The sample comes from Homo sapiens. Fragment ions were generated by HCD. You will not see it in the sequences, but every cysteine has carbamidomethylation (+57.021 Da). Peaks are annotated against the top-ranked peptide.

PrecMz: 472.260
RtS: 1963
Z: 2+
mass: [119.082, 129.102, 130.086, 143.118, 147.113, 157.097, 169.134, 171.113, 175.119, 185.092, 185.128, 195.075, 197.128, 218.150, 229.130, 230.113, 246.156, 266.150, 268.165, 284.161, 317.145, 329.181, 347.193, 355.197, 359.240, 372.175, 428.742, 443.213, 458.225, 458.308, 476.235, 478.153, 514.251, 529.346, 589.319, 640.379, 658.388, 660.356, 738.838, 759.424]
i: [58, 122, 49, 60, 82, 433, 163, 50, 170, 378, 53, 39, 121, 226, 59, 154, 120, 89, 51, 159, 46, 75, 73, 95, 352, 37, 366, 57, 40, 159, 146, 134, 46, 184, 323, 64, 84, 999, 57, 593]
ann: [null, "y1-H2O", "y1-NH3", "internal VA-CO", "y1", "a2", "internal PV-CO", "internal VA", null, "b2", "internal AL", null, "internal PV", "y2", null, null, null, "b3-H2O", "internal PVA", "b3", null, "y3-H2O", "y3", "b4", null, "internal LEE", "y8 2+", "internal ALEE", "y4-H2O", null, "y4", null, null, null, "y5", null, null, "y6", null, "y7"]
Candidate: SPVALEEAK
Match probability: 0.99
Mods: none
Formula: C41H70N10O15
Calculated monoisotopic mass: 942.5022 Da
Residues whose order the peaks leave open: none